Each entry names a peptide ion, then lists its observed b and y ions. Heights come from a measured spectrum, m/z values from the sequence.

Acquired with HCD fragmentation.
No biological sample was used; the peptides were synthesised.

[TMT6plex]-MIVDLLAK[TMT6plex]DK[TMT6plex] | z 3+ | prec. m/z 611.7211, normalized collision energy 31
```
361.211 (200) b1
376.276 (460) y1
424.784 (80) y3++
460.302 (160) y4++
474.295 (140) b2
491.303 (100) y2
516.845 (80) y5++
573.387 (1000) y6++
630.900 (140) y7++
671.930 (150) b8++
680.434 (250) y8++
688.390 (510) b4
729.444 (520) b9++
736.976 (340) y9++
801.474 (100) b5
848.561 (40) y3
914.558 (60) b6
985.595 (30) b7
1032.682 (20) y5
```

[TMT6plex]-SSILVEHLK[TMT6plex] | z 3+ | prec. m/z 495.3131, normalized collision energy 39
```
313.713 (460) y3++
317.202 (50) b1
376.276 (950) y1
378.234 (60) y4++
404.234 (230) b2
427.768 (20) y5++
489.360 (1000) y2
498.290 (160) b7++
517.318 (790) b3
554.832 (10) b8++
626.419 (330) y3
630.402 (960) b4
729.471 (350) b5
755.461 (150) y4
854.530 (40) y5
858.513 (380) b6
```

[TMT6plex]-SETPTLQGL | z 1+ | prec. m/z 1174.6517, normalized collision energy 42
```
132.102 (40) y1
189.123 (10) y2
317.202 (440) b1
446.245 (1000) b2
547.292 (440) b3
644.345 (30) b4
745.393 (160) b5
858.477 (20) b6
```

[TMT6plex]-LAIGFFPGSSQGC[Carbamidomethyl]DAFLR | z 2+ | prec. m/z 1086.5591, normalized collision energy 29
```
175.119 (130) y1
288.203 (20) y2
343.254 (390) b1
414.291 (600) b2
435.271 (30) y3
506.309 (560) y4
527.375 (520) b3
584.397 (290) b4
621.336 (20) y5
647.796 (40) y12++
721.330 (30) y13++
731.465 (510) b5
781.366 (10) y6
838.388 (60) y7
878.534 (740) b6
966.446 (20) y8
975.586 (20) b7
1032.608 (50) b8
1053.478 (70) y9
1119.640 (50) b9
1140.510 (50) y10
1197.532 (80) y11
1206.672 (30) b10
1294.584 (1000) y12
1334.731 (50) b11
1391.752 (10) b12
1441.653 (310) y13
1588.721 (120) y14
1645.743 (530) y15
1666.810 (150) b14
1737.847 (30) b15
1758.827 (200) y16
1829.864 (220) y17
1884.915 (20) b16
1997.999 (30) b17
```

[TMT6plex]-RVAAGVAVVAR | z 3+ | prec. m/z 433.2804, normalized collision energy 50
```
175.119 (1000) y1
193.639 (360) b1++
243.174 (30) b2++
246.156 (200) y2
278.692 (60) b3++
314.211 (50) b4++
342.721 (390) b5++
345.224 (220) y3
386.271 (160) b1
392.256 (180) b6++
427.774 (60) b7++
444.293 (140) y4
485.340 (40) b2
515.330 (200) y5
556.377 (50) b3
614.398 (30) y6
627.414 (80) b4
671.420 (60) y7
684.435 (330) b5
742.457 (30) y8
783.504 (150) b6
813.494 (30) y9
854.541 (70) b7
912.562 (20) y10
```

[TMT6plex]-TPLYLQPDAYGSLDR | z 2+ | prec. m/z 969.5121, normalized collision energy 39
```
175.119 (680) y1
290.146 (30) y2
331.218 (1000) b1
403.230 (40) y3
428.271 (30) b2
490.262 (50) y4
541.355 (320) b3
547.283 (110) y5
704.418 (390) b4
710.347 (100) y6
781.384 (960) y7
817.502 (190) b5
896.411 (50) y8
945.561 (220) b6
993.464 (450) y9
1121.522 (130) y10
1157.640 (60) b8
1228.677 (30) b9
1234.606 (180) y11
1397.670 (120) y12
1510.754 (30) y13
1607.806 (270) y14
```

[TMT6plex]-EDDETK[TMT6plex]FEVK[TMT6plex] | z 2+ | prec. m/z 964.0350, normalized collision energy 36
```
359.213 (250) b1
376.276 (1000) y1
474.240 (640) b2
475.344 (690) y2
554.860 (100) y5++
588.811 (90) b6++
589.267 (990) b3
604.387 (340) y3
605.384 (330) y6++
662.345 (70) b7++
669.905 (800) y7++
718.309 (300) b4
726.867 (530) b8++
727.419 (760) y8++
751.455 (430) y4
776.401 (260) b9++
784.932 (340) y9++
819.357 (120) b5
1108.713 (200) y5
1176.615 (340) b6
1209.761 (260) y6
1323.683 (230) b7
1338.803 (380) y7
1452.726 (550) b8
1551.794 (290) b9
1568.857 (160) y9
```

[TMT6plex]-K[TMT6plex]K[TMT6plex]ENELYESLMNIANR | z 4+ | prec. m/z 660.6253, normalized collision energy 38
```
175.119 (430) y1
289.162 (70) y2
358.581 (70) b3+++
360.199 (430) y3
396.595 (70) b4+++
439.610 (1000) b5+++
472.847 (50) b2++
473.283 (280) y4
477.304 (740) b6+++
531.659 (350) b7+++
537.368 (80) b3++
574.673 (710) b8+++
587.326 (880) y5
594.389 (160) b4++
603.684 (570) b9+++
641.378 (80) b10+++
658.911 (680) b5++
715.453 (540) b6++
718.366 (730) y6
796.984 (350) b7++
831.451 (230) y7
861.506 (500) b8++
905.022 (500) b9++
918.483 (400) y8
961.564 (90) b10++
1047.525 (140) y9
1084.105 (60) b12++
1210.589 (60) y10
```